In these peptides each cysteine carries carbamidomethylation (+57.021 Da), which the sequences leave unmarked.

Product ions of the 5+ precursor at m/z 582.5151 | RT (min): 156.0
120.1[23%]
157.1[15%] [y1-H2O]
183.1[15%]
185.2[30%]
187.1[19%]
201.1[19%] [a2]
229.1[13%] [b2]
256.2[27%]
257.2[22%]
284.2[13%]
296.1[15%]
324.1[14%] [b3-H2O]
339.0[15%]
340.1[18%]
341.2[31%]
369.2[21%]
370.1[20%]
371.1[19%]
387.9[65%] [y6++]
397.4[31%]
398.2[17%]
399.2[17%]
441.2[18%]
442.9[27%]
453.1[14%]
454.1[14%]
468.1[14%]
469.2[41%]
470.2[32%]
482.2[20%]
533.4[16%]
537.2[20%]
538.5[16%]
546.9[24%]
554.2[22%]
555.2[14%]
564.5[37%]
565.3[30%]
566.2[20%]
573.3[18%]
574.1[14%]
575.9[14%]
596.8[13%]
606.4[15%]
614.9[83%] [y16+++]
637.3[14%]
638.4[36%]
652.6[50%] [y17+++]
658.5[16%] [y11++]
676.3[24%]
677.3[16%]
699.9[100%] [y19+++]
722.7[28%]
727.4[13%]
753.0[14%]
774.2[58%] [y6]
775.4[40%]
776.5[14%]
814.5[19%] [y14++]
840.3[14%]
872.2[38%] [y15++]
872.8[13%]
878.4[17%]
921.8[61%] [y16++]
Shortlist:
1. EVIQQTLAAIVDAIKLDAIEPYHSDR (99%)
Molecular formula: C129H210N34O42
Monoisotopic mass: 2907.5342 Da
Precursor error: +1.7 ppm
Explained intensity: 34%
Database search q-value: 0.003
Protein's organism: Mus musculus

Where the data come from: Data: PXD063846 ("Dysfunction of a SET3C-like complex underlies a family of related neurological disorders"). Origin (species): Mus musculus. Conditions of this sample: material: cells; treatment: bait: wild-type EGFP-ANKRD11. Digest: trypsin. The technique used to fragment the peptides was HCD. Low-resolution MS/MS; allow 0.5 m/z on fragment masses.